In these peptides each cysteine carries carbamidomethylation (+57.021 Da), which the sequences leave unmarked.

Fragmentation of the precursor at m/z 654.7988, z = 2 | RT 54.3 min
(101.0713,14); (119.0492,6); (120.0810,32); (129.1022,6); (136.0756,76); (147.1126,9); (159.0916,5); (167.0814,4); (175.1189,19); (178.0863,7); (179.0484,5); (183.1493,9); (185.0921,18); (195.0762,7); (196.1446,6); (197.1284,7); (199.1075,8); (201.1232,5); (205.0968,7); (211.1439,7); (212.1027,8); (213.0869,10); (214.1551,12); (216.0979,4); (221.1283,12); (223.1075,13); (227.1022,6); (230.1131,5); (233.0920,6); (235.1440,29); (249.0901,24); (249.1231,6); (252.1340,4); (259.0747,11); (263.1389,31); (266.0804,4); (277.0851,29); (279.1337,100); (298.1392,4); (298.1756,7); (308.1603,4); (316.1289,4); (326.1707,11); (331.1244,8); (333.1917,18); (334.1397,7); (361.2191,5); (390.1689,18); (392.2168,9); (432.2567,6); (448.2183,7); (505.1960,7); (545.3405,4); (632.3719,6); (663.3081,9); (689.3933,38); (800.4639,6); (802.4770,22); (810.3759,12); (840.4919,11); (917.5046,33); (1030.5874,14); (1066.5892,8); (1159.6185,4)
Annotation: 101.0713: immonium Q, 120.0810: immonium F, 129.1022: y1-18, 136.0756: immonium Y, 147.1126: y1, 159.0916: immonium W, 223.1075: a2, 233.0920: b2-18, 331.1244: int(SQD), 333.1917: y2, 334.1397: b3-18, 448.2183: y3, 663.3081: y5, 810.3759: y6
Rank 1: YSTFFSQDWK
P(correct): 85%
Mods: none; Formula: C63H81N13O18; Calculated mass: 1307.5823 Da; Precursor error: +0.6 ppm; Share of listed intensity explained: 26%; Cleavages seen: 5 of 9; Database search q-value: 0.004; Measured neutral mass: 1307.583 Da; Peptide ends: one end was not made by the enzyme; Order not fixed by the main ion series: Y1-F4, S6-Q7

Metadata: Sampled organism(s): Synechococcus elongatus PCC 7942 = FACHB-805. The sample was digested using trypsin. Instrument for these spectra: Q Exactive.